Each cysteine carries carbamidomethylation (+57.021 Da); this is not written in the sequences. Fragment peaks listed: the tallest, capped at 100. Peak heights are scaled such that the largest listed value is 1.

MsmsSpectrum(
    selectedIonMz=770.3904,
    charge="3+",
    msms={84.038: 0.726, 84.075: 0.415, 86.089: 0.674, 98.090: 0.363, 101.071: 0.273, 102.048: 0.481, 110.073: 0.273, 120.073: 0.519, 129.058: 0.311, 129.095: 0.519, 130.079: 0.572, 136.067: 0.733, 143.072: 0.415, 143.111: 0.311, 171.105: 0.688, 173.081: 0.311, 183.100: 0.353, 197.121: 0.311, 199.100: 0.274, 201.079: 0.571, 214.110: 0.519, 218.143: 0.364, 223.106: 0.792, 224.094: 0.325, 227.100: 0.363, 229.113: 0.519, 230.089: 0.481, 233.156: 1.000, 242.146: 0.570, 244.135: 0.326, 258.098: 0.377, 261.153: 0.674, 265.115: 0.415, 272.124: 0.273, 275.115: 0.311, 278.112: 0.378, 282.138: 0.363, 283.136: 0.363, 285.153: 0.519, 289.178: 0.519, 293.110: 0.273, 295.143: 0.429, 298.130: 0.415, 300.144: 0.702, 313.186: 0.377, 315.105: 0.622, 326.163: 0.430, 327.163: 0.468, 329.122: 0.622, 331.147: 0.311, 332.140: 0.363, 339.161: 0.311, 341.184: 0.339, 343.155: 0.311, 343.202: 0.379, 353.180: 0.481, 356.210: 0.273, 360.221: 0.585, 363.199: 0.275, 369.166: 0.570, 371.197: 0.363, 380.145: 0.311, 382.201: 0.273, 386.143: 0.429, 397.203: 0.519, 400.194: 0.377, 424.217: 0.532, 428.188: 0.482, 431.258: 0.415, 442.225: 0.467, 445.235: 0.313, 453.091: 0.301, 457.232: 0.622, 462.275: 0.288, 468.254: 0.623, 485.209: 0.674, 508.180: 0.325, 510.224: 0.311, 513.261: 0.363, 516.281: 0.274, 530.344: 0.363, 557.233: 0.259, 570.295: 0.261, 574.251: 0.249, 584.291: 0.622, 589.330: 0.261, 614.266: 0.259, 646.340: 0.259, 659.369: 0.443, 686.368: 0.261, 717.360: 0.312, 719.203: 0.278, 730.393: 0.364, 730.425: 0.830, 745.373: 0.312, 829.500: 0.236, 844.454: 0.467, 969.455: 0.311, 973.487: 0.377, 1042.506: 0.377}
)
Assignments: 431.258 = y5; 659.369 = y7; 360.221 = b3; 745.373 = b7; 844.454 = b8; 973.487 = b9; 343.202 = y4-NH3; 1042.506 = b10-H2O; 101.071 = immonium Q
Candidate peptides:
1) FIVGPCAVESYEQVAEVAAAAK (90%)
Molecular formula: C103H161N25O33S; Monoisotopic mass: 2308.1409 Da; Error: +3.7 ppm; Matched intensity: 9%; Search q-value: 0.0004; Protein: Protein AroA(G) (aroA, P39912); Protein positions: 121-142; Organism: Bacillus subtilis; Precursor neutral mass: 2308.149 Da

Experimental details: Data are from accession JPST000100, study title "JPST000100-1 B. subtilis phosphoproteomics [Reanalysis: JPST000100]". Taxon: Bacillus subtilis. The sample: extract: phosphopeptide enrichment. Peptides were produced with trypsin as the protease. Data were collected on TripleTOF 5600.